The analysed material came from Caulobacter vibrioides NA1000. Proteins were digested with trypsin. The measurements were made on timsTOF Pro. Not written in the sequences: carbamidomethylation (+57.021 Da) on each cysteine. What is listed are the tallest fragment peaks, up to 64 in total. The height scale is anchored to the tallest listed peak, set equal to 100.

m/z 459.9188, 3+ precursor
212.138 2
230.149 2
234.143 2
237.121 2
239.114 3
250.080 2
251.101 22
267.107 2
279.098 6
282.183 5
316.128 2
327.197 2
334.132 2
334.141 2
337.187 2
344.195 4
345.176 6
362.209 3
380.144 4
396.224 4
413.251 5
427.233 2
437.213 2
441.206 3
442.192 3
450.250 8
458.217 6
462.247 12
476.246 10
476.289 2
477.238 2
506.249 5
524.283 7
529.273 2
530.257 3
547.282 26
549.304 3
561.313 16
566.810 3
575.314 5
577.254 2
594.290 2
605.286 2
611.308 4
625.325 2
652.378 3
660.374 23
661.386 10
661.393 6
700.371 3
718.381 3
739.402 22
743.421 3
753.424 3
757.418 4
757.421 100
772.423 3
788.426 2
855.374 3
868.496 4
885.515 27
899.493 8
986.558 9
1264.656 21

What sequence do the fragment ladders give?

The precursor sits at m/z 459.9188 with charge 3+, so the neutral mass is 1376.735 Da.

For the y series, read from the C-terminus and start from water plus a proton (19.018):
y2 234.143: +215.125 = maybe K + S; order not shown
y3 362.209: +128.066 = Q
y4 476.246: +114.037 = N
y5 547.282: +71.036 = A
y6 660.374: +113.092 = L/I
y7 757.421: +97.047 = P
y8 885.515: +128.094 = K
y9 986.558: +101.043 = T
y11 1264.656: +278.098 = maybe D + Y, or F + M; order not shown
Delta mass, final y ion to intact peptide (MH+): 113.09 = L/I

Combined: L[gap 278.098]TKPLANQ[gap 215.125]. These steps give only the mass of each gap. Each L may be isoleucine.

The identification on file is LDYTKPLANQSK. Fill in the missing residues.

DY accounts for the 278.098 gap (calc. 278.090).
SK accounts for the 215.125 gap (calc. 215.127).
Total: 1376.730 Da calculated, 1376.735 Da from the precursor.

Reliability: near certain, 99%
Fragment annotation:
y2 +SK: 234.143
y3 +Q: 362.209
y4 +N: 476.246
y5 +A: 547.282
y6 +L: 660.374
y7 +P: 757.421
y8 +K: 885.515
y9 +T: 986.558
y10++ +Y: 575.314
y11 +D: 1264.656
b6: 718.381
y3-H2O: 344.195
y3-NH3: 345.176
y5-H2O: 529.273
y5-NH3: 530.257
y7-H2O: 739.402
y8-NH3: 868.496
y10-NH3++: 566.810
b6-H2O: 700.371
internal TK-H2O: 212.138
internal TK: 230.149
internal DY-CO: 251.101
internal DY: 279.098
internal PLA: 282.183
internal DYT: 380.144
internal PLAN: 396.224
internal LANQ: 427.233
internal PLANQ: 524.283